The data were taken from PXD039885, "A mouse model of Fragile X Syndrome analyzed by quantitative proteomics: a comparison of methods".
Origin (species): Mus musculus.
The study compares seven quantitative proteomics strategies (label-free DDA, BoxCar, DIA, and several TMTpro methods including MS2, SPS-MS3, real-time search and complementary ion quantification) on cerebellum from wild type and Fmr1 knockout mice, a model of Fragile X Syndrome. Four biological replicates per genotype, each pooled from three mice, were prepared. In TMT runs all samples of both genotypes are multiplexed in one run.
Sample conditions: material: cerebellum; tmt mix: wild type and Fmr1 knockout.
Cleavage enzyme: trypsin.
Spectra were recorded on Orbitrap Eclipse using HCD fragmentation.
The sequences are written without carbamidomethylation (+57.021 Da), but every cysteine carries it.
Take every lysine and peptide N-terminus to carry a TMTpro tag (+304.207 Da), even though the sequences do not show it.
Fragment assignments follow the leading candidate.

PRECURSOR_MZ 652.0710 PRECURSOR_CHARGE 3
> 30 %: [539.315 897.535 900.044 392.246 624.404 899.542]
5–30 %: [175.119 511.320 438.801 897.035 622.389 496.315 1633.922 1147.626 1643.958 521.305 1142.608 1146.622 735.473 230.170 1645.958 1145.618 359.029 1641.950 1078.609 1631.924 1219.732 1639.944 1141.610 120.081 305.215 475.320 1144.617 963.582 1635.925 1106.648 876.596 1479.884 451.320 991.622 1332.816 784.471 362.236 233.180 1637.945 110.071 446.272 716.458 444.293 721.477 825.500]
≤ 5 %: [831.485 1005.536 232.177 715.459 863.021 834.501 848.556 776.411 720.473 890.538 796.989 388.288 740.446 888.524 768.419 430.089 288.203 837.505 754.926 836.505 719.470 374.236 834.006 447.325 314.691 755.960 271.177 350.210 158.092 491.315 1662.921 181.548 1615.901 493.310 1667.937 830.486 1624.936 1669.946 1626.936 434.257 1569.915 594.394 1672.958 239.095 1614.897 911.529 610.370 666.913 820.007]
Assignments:
175.119	y1
288.203	y2
444.293	y4
876.596	y5
438.801	y5²⁺
991.622	y6
496.315	y6²⁺
1106.648	y7
1219.732	y8
610.370	y8²⁺
1332.816	y9
666.913	y9²⁺
1479.884	y10
740.446	y10²⁺
796.989	y11²⁺
362.236	b1
475.320	b2
622.389	b3
735.473	b4
848.556	b5
963.582	b6
1078.609	b7
755.960	b8²⁺
784.471	b9²⁺
834.006	b10²⁺
158.092	y1-NH3
271.177	y2-NH3
447.325	a2
594.394	a3
120.081	immonium F
305.215	tag ion
834.501	b10²⁺ isotope
Best candidate: GLFIIDDKGVLR
Chance of being right: 99%
Mods: only the fixed ones
Formula: C78[13C]14H154N18[15N]4O23
Theoretical neutral mass: 1953.1908 Da
Bonds covered: 11 of 11
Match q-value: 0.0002
Precursor neutral mass: 1953.191 Da